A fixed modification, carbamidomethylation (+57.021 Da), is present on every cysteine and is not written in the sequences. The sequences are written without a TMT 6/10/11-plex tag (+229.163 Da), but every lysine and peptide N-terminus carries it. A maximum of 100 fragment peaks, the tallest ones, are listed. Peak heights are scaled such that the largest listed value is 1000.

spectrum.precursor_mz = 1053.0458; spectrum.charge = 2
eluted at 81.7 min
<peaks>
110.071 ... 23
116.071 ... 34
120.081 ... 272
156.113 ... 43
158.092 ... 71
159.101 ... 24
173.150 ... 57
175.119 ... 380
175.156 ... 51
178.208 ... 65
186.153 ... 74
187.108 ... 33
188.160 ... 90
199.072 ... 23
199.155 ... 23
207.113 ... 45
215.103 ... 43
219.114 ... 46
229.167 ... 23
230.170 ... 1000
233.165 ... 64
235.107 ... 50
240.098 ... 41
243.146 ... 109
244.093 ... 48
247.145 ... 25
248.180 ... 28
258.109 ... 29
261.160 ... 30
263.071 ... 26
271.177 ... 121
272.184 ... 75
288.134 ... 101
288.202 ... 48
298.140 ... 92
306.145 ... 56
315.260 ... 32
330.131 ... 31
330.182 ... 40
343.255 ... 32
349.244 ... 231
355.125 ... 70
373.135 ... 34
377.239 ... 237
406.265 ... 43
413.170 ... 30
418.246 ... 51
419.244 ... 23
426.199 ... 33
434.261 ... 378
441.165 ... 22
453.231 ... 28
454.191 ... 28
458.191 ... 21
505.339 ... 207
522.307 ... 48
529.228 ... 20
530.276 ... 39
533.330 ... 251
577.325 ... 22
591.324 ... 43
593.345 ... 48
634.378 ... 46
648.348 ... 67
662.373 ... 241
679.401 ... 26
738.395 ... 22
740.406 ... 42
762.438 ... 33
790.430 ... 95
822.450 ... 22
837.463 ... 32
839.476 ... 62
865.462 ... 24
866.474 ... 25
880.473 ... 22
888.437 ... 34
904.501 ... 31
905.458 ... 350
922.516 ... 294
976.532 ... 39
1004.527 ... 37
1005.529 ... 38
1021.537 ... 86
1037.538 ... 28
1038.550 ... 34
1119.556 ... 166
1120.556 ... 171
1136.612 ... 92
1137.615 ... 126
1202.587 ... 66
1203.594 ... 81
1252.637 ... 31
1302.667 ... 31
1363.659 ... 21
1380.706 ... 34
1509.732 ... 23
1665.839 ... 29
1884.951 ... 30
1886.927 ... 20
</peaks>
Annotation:
y1: 175.119
y2: 288.202
y4: 522.307
y5: 593.345
y6: 740.406
y7: 839.476
b1: 377.239
b2: 434.261
b3: 533.330
b4: 662.373
b5: 790.430
b6: 905.458
b7: 1004.527
b8: 1119.556
y1-17: 158.092
y2-17: 271.177
y3-17: 418.246
y7-17: 822.450
y8-64: 922.516
y9-64: 1037.538
y10-64: 1136.612
b6-17: 888.437
b9-64: 1202.587
a1: 349.244
a2: 406.265
a3: 505.339
a4: 634.378
a5: 762.438
a7: 976.532
int(DV-28): 187.108
int(SF-28): 207.113
int(DV): 215.103
int(FA): 219.114
int(FI-28): 233.165
int(SF): 235.107
int(EQ-18): 240.098
int(QD): 244.093
int(VF): 247.145
int(EQ): 258.109
int(FI): 261.160
int(DM[Oxidation]): 263.071
int(FAS-18): 288.134
int(FAS): 306.145
int(DVD): 330.131
int(EQD-18): 355.125
int(EQD): 373.135
int(QDVD): 458.191
Imm-F: 120.081
intact tag: 230.170
b7 isotope: 1005.529
y9-64 isotope: 1038.550
b8 isotope: 1120.556
y10-64 isotope: 1137.615
b9-64 isotope: 1203.594
Interpretation: FGVEQDVDM[Oxidation]VFASFIR, 90%
Modified residues: oxidation on M9; Calculated monoisotopic mass: 2104.0502 Da; Precursor mass error: +12.7 ppm; Cleavages seen: 14 of 15; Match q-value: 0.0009; Source protein: Pyruvate kinase PKM (Pkm, P52480); Residues: 231-246; Protein's organism: Mus musculus; Measured neutral mass: 2104.077 Da; Order taken from the database: S13-F14

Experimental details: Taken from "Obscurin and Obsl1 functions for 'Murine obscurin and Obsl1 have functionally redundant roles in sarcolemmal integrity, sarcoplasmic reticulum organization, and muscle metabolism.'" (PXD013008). The sample was sourced from Mus musculus. The sample: run type: fraction series; material: soleus muscle. Peptides were produced with trypsin as the protease. Setup: LTQ Orbitrap Elite, HCD.